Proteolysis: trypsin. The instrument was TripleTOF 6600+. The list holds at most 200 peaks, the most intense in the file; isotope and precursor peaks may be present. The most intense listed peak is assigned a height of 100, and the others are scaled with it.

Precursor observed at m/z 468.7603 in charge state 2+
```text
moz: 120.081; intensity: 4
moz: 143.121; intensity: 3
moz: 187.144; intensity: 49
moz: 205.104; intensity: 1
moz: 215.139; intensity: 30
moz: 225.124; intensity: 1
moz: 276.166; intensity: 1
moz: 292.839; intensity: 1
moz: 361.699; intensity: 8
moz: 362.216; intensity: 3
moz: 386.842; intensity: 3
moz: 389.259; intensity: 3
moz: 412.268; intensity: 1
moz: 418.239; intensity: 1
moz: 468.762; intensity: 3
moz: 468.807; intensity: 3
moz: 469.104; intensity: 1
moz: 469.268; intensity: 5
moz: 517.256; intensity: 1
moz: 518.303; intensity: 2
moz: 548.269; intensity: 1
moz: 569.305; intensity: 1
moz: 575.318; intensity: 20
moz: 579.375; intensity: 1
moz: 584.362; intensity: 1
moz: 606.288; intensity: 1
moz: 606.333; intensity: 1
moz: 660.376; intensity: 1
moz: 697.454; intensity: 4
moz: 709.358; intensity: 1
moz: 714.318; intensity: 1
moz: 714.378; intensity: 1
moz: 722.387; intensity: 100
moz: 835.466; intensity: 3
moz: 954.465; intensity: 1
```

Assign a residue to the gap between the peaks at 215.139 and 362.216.
Observed difference: 147.077. Matching residue: phenylalanine (F). Residue mass: 147.068.

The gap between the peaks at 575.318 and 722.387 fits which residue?
Observed difference: 147.069. Matching residue: phenylalanine (F). Residue mass: 147.068.

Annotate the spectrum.
y2 +TR 276.166
y3 +I 389.259
y4 +E 518.303
y5 +G 575.318
y6 +F 722.387
y6²⁺ 361.699
y7 +L 835.466
y7²⁺ 418.239
b2 +TL 215.139
b3 +F 362.216
b5 +GE 548.269
a2 187.144
precursor²⁺ 468.762
imm F 120.081

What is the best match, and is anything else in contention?
- TLFGEITR	99%

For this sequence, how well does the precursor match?
m/z calculated: 468.7611. Resulting error: -1.7 ppm.